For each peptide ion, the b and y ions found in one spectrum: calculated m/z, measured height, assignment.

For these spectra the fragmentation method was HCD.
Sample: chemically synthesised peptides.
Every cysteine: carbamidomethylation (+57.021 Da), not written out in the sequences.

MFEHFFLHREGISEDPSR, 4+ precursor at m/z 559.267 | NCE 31
175.119 18 [y(1)]
180.106 9 [y(3)^2+]
262.151 4 [y(2)]
279.116 5 [b(2)]
359.204 100 [y(3)]
428.209 8 [y(11)^3+]
474.231 17 [y(4)]
477.892 3 [b(11)^3+]
563.950 3 [y(14)^3+]
573.281 6 [y(10)^2+]
587.612 3 [b(14)^3+]
603.273 4 [y(5)]
609.636 26 [y(15)^3+]
623.303 4 [b(9)^2+]
625.954 10 [b(15)^3+]
641.810 16 [y(11)^2+]
652.650 12 [y(16)^3+]
690.305 10 [y(6)]
698.352 16 [y(12)^2+]
701.673 44 [y(17)^3+]
716.335 14 [b(11)^2+]
771.887 26 [y(13)^2+]
772.877 13 [b(12)^2+]
816.393 7 [b(13)^2+]
839.354 3 [b(6)]
845.421 22 [y(14)^2+]
913.950 3 [y(15)^2+]
938.428 3 [b(15)^2+]

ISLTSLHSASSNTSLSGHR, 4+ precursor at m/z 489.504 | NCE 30
175.119 16 [y(1)]
201.123 48 [b(2)]
228.619 11 [y(4)^2+]
285.161 8 [y(5)^2+]
328.677 4 [y(6)^2+]
369.199 24 [y(3)]
379.201 8 [y(7)^2+]
436.223 2 [y(8)^2+]
456.231 100 [y(4)]
514.254 3 [y(15)^3+]
523.255 3 [y(10)^2+]
547.936 9 [y(16)^3+]
569.315 69 [y(5)]
585.631 6 [y(17)^3+]
594.299 6 [b(18)^3+]
602.289 6 [y(12)^2+]
614.642 9 [y(18)^3+]
656.347 54 [y(6)]
670.819 13 [y(13)^2+]
727.361 3 [y(14)^2+]
757.395 14 [y(7)]
770.877 12 [y(15)^2+]
821.401 22 [y(16)^2+]
871.438 3 [y(8)]
1203.571 2 [y(12)]

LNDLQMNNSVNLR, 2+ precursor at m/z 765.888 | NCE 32
175.119 20 [y(1)]
228.134 28 [b(2)]
288.203 9 [y(2)]
343.161 100 [b(3)]
402.246 20 [y(3)]
456.245 9 [b(4)]
501.314 9 [y(4)]
584.304 6 [b(5)]
588.346 20 [y(5)]
702.389 17 [y(6)]
816.432 50 [y(7)]
947.473 97 [y(8)]
1075.531 79 [y(9)]
1188.615 16 [y(10)]
1303.642 26 [y(11)]

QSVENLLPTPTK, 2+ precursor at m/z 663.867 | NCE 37
147.113 15 [y(1)]
216.098 11 [b(2)]
248.160 13 [y(2)]
315.166 7 [b(3)]
345.213 100 [y(3)]
444.209 1 [b(4)]
446.261 13 [y(4)]
543.314 69 [y(5)]
558.252 1 [b(5)]
656.398 25 [y(6)]
769.482 8 [y(7)]
883.525 13 [y(8)]
1012.567 14 [y(9)]
1111.636 7 [y(10)]
1198.668 4 [y(11)]

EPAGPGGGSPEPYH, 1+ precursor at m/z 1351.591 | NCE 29
156.077 17 [y(1)]
227.103 5 [b(2)]
319.140 4 [y(2)]
416.193 85 [y(3)]
545.235 3 [y(4)]
566.257 3 [b(7)]
623.278 4 [b(8)]
642.288 100 [y(5)]
710.310 28 [b(9)]
729.320 25 [y(6)]
786.342 14 [y(7)]
807.363 7 [b(10)]
843.363 23 [y(8)]
900.385 22 [y(9)]
936.406 37 [b(11)]
997.437 45 [y(10)]
1054.459 87 [y(11)]
1125.496 69 [y(12)]
1196.522 23 [b(13)]
1222.549 56 [y(13)]

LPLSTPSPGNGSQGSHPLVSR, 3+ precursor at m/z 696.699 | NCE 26
175.119 2 [y(1)]
211.144 7 [b(2)]
324.228 4 [b(3)]
411.260 2 [b(4)]
512.308 7 [b(5)]
571.356 7 [y(5)]
648.326 2 [y(13)^2+]
696.853 100 [y(14)^2+]
740.369 2 [y(15)^2+]
759.371 4 [b(16)^2+]
788.895 49 [y(16)^2+]
839.419 8 [y(17)^2+]
852.469 3 [y(8)]
882.935 12 [y(18)^2+]
939.477 7 [y(19)^2+]

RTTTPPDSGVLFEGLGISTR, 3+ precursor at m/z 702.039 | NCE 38
175.119 38 [y(1)]
276.167 10 [y(2)]
363.199 29 [y(3)]
428.712 7 [b(8)^2+]
457.222 16 [b(9)^2+]
460.251 40 [b(4)]
476.283 19 [y(4)]
490.264 6 [y(9)^2+]
506.757 8 [b(10)^2+]
533.304 73 [y(5)]
563.299 7 [b(11)^2+]
646.388 16 [y(6)]
701.354 17 [b(13)^2+]
703.410 100 [y(7)]
769.384 47 [b(7)]
832.452 63 [y(8)]
856.416 9 [b(8)]
913.437 93 [b(9)]
979.521 70 [y(9)]
1012.506 62 [b(10)]
1092.605 28 [y(10)]
1125.590 26 [b(11)]